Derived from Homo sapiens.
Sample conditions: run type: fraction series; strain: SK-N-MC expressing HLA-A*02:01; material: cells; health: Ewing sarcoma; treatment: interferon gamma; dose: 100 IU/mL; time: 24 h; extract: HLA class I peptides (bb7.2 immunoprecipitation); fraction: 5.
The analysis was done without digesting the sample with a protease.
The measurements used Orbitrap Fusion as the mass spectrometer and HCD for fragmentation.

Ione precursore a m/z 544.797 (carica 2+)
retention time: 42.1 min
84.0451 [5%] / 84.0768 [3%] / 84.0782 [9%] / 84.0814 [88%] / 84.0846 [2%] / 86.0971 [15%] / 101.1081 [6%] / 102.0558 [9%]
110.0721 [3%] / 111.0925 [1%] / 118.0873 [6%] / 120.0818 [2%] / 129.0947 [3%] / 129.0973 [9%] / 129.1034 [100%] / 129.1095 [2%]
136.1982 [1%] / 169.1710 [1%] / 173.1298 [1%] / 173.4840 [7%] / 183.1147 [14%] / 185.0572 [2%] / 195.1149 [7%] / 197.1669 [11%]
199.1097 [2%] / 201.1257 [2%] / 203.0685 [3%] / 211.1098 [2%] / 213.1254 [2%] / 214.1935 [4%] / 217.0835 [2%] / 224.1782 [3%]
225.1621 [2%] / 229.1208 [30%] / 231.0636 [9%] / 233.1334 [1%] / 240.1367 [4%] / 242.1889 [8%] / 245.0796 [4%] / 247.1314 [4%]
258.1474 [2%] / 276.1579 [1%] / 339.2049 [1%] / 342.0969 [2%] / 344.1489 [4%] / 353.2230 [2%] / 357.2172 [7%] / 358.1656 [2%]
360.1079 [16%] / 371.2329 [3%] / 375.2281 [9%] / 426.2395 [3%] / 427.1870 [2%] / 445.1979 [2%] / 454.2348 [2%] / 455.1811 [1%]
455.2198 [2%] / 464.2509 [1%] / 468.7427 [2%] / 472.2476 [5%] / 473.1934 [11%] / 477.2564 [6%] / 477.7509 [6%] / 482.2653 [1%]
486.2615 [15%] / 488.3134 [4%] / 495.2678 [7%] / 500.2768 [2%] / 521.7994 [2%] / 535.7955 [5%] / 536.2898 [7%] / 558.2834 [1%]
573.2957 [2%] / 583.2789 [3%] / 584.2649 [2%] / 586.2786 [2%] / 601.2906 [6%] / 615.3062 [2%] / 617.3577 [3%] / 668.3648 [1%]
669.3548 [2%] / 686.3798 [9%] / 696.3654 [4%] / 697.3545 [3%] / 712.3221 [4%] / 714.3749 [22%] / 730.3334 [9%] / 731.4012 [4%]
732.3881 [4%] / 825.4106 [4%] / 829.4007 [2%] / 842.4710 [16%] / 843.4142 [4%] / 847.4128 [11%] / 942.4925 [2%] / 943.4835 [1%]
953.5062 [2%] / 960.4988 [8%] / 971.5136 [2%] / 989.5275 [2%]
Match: KIDDELKEV
Probability correct: 99%
Modifications: none
Backbone bonds with an ion: 8 of 8
Taxon: Homo sapiens
Peak identities: 84.0814: imm(K-NH3), 229.1208: y2-H2O, 714.3749: b6, 842.4710: b7, 360.1079: internal-DDE, 486.2615: b8++, 86.0971: imm(L/I), 473.1934: internal-IDDE, 847.4128: y7, 375.2281: y3, 686.3798: a6, 102.0558: imm(E), 242.1889: b2, 960.4988: y8, 536.2898: precursor-NH3++, 357.2172: b3, 601.2906: b5, 477.7509: b8-NH3++, 477.2564: b8-H2O++, 118.0873: y1, 101.1081: a1, 84.0451: imm(E-H2O), 472.2476: b4, 535.7955: precursor-H2O++, 696.3654: b6-H2O, 214.1935: a2, 732.3881: y6, 247.1314: y2, 488.3134: y4, 344.1489: internal-IDD, 697.3545: b6-NH3, 224.1782: b2-H2O, 583.2789: b5-H2O, 617.3577: y5, 371.2329: internal-ELK, 584.2649: b5-NH3, 829.4007: y7-H2O, 342.0969: internal-DDE-H2O, 573.2957: a5, 225.1621: b2-NH3, 455.2198: b4-NH3, 500.2768: internal-ELKE, 358.1656: internal-DEL, 971.5136: b8, 953.5062: b8-H2O, 353.2230: internal-ELK-H2O, 942.4925: y8-H2O, 454.2348: b4-H2O, 339.2049: b3-H2O